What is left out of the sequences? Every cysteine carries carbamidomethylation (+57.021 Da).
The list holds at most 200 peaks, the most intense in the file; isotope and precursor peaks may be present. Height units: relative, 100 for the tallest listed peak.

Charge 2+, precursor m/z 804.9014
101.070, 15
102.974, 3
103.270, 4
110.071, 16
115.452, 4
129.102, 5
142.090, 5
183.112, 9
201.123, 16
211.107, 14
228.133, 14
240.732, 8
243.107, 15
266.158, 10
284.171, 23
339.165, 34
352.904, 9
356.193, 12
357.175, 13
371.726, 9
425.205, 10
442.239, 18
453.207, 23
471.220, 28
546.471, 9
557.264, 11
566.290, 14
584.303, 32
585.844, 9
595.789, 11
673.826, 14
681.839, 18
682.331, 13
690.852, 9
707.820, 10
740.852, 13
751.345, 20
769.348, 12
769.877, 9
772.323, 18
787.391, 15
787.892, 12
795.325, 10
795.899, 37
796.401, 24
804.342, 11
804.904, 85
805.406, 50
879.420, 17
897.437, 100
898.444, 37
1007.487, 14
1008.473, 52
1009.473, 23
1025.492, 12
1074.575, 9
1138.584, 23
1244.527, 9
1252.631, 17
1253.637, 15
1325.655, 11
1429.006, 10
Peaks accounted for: y2 = 284.171, y4 = 442.239, y5 = 557.264, y8 = 897.437, y9 = 1025.492, y10 = 1138.584, y11 = 1252.631, y12 2+ = 690.852, b3 = 357.175, b4 = 471.220, b5 = 584.303, b12 = 1325.655, y1-H2O = 129.102, y8-H2O = 879.420, y9-H2O = 1007.487, y9-NH3 = 1008.473, y12-H2O 2+ = 681.839, y12-NH3 2+ = 682.331, b2-H2O = 211.107, b3-H2O = 339.165, b4-H2O = 453.207, b5-H2O = 566.290, a2 = 201.123, precursor-H2O 2+ = 795.899, precursor 2+ = 804.904, internal-VQ = 228.133, internal-QN = 243.107, internal-QNI = 356.193, immonium Q = 101.070, immonium H = 110.071, precursor-H2O 2+ 13C = 796.401, precursor 2+ 13C = 805.406, y8 13C = 898.444, y9-NH3 13C = 1009.473, y11 13C = 1253.637
Ranked matches:
- EVQNIQPDKDSAHK | 0.99
Precursor error: -1.3 ppm; Bonds covered: 8 of 13; Precursor neutral mass: 1607.788 Da

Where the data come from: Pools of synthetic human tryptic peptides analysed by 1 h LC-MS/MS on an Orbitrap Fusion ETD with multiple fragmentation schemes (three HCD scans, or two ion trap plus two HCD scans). Recorded for this sample: run type: standard. Fragmentation technique: HCD. No biological sample was used; the peptides were synthesised.